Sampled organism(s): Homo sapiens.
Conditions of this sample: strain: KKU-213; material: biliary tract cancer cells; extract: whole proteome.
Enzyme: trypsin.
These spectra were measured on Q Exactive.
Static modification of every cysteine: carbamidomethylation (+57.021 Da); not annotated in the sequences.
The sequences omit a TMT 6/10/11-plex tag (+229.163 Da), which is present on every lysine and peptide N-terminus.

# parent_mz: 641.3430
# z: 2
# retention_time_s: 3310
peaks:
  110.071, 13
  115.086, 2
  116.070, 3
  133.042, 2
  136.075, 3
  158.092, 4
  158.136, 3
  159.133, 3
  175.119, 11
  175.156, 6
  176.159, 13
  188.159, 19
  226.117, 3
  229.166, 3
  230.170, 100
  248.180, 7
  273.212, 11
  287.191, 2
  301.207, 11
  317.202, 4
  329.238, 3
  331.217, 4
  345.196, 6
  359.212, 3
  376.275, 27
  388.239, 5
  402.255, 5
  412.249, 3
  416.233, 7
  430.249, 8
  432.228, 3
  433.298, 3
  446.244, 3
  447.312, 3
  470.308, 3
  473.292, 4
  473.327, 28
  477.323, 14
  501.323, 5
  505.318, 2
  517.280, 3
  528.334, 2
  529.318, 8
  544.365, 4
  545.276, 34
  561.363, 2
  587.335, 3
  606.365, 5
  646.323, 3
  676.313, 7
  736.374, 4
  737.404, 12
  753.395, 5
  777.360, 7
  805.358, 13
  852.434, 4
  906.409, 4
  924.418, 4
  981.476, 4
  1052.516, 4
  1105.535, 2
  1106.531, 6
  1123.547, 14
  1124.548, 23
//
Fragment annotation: 376.275 (y1 +K) | 477.323 (y2 +T) | 606.365 (y3 +E) | 737.404 (y4 +M) | 852.434 (y5 +D) | 981.476 (y6 +E) | 301.207 (b1 +A) | 430.249 (b2 +E) | 545.276 (b3 +D) | 676.313 (b4 +M) | 805.358 (b5 +E) | 906.409 (b6 +T) | 273.212 (a1) | 402.255 (a2) | 517.280 (a3) | 777.360 (a5) | 230.170 (intact tag)
Top hit: AEDMETK - 0.99
Formula: C48[13C]8H94N10[15N]2O19S | Mass error: +2.1 ppm | Share of listed intensity explained: 50% | From protein: Cytochrome c oxidase subunit 6B1 (COX6B1, P14854) | Protein's organism: Homo sapiens